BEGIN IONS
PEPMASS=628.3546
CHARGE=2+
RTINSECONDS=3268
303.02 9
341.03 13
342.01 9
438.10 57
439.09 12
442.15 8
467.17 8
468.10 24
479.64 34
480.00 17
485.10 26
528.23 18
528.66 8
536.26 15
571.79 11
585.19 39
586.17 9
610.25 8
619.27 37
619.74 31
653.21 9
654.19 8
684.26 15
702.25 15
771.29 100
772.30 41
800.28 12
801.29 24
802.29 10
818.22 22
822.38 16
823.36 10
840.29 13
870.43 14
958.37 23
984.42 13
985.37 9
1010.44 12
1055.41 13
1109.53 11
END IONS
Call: LSANVSVFPPPK
Assignment confidence: 99%
Modifications: none
Molecular formula: C59H94N14O16
Explained intensity: 70%
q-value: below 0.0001
Observed mass: 1254.695 Da
Residues whose order the peaks leave open: none
Ions assigned: 771.29 -> y7+, 438.10 -> y4+, 772.30 -> y7+ isotope, 585.19 -> y5+, 619.27 -> precursor-H2O++, 485.10 -> b5+, 801.29 -> b8-NH3+, 468.10 -> b5-NH3+, 818.22 -> b8+, 528.23 -> y10++, 684.26 -> y6+, 870.43 -> y8+, 1055.41 -> y10+, 341.03 -> y3+, 984.42 -> y9+, 800.28 -> b8-H2O+, 439.09 -> y4+ isotope, 571.79 -> y11++, 1109.53 -> b11+, 802.29 -> b8-NH3+ isotope, 653.21 -> b7-H2O+, 985.37 -> y9+ isotope, 586.17 -> y5+ isotope, 467.17 -> b5-H2O+

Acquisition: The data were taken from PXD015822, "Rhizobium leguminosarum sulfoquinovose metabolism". The sample under study is from Rhizobium cf. leguminosarum. The sample: material: whole cell lysate; treatment: sulfoquinovose. The digestion used trypsin. MS instrument: LTQ Orbitrap Elite | fragmentation: CID. Fragment m/z values are accurate only to about 0.5.